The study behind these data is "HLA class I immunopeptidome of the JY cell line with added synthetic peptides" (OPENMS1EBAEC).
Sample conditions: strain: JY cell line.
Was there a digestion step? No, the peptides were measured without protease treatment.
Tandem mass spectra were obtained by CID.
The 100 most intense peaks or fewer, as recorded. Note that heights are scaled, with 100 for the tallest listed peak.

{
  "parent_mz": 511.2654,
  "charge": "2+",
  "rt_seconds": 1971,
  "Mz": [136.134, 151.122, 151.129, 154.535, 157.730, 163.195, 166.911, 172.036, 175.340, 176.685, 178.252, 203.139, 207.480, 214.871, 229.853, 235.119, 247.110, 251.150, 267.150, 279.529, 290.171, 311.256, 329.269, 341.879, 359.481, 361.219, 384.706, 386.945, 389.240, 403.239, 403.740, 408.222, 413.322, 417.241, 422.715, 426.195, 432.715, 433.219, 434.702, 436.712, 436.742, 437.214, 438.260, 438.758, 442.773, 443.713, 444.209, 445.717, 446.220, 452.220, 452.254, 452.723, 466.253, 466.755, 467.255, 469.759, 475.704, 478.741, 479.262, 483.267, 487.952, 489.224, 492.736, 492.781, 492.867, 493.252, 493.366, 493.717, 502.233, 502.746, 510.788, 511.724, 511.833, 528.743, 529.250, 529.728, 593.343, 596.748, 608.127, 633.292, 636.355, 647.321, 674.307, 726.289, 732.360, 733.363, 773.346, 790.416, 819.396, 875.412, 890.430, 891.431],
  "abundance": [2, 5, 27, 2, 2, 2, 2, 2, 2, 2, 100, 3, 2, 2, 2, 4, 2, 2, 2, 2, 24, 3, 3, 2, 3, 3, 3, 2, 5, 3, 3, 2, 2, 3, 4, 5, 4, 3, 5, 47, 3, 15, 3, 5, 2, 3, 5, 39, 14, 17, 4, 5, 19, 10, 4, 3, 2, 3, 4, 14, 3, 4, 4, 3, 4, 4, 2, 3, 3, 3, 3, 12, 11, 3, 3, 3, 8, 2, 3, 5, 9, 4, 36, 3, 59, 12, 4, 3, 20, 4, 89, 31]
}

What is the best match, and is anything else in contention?
KVM[Oxidation]EEVSAI 95%

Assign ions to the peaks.
* 203.139 = y(2) +AI
* 290.171 = y(3) +S
* 389.240 = y(4) +V
* 647.321 = y(6) +EE
* 633.292 = b(5)
* 732.360 = b(6) +V
* 819.396 = b(7) +S
* 890.430 = b(8) +A
* 445.717 = b(8)(2+)
* 875.412 = y(8)-18
* 436.712 = b(8)-18(2+)
* 247.110 = internal-VM[Oxidation]
* 437.214 = b(8)-18(2+) M+1
* 446.220 = b(8)(2+) M+1
* 733.363 = b(6) M+1
* 891.431 = b(8) M+1

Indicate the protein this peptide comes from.
Adenomatous polyposis coli protein (APC, P25054), residues 889 to 897.

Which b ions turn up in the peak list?
b5, b6, b7 and b8.

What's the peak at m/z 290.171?
Peak at m/z 290.171, assigned y(3): the last 3 residues (SAI), charge 1+.